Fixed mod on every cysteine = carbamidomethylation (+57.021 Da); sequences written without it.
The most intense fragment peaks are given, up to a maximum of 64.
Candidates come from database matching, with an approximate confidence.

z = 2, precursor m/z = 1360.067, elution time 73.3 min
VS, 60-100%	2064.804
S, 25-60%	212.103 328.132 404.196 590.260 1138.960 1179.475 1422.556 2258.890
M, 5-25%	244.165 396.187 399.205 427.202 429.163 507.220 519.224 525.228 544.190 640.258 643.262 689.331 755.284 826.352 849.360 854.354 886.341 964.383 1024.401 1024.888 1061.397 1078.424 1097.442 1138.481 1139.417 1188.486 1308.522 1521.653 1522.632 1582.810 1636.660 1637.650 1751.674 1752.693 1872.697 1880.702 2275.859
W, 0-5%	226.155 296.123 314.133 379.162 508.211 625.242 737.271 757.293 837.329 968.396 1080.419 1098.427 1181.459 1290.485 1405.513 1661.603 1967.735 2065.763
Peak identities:
m/z 244.165: y2 +PK
m/z 404.196: y3 +C
m/z 519.224: y4 +D
m/z 590.260: y5 +A
m/z 689.331: y6 +V
m/z 849.360: y7 +C
m/z 964.383: y8 +D
m/z 1078.424: y9 +N
m/z 1179.475: y10 +T
m/z 1308.522: y11 +E
m/z 1422.556: y12 +N
m/z 1521.653: y13 +V
m/z 1636.660: y14 +D
m/z 1751.674: y15 +D
m/z 1880.702: y16 +E
m/z 1967.735: y17 +S
m/z 2064.804: y18 +P
m/z 226.155: y2-H2O
m/z 1061.397: y9-NH3
m/z 1290.485: y11-H2O
m/z 1405.513: y12-NH3
m/z 1024.401: y18-NH3 2+
m/z 2258.890: y20-NH3
m/z 1181.459: b11-NH3
m/z 1522.632: b14-H2O
m/z 212.103: internal PN
m/z 296.123: internal PSE-H2O
m/z 314.133: internal PSE
m/z 396.187: internal PNPS
m/z 429.163: internal PSED
m/z 525.228: internal PNPSE
m/z 544.190: internal PSEDD
m/z 640.258: internal PNPSED
m/z 1637.650: y14 M+1
Candidate: CIAVPNPSEDDVNETNDCVADCPK [almost certain]
Intensity explained: 68%
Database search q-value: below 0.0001
Species: Sordaria macrospora
Precursor neutral mass: 2718.119 Da
Residues the ladder does not order: C1-N6, P23-K24

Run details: The sample was obtained from Sordaria macrospora. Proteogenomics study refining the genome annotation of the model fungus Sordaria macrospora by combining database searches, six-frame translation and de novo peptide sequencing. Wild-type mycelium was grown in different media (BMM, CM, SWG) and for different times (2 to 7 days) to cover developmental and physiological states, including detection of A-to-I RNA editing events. Sample details: strain: R19027 (wild type); genotype: wild type; genome: PRJNA391581; material: mycelium; time: 7 days; medium: BMM liquid medium; method: trypsin digestion, pH 8. The proteins were cleaved with trypsin.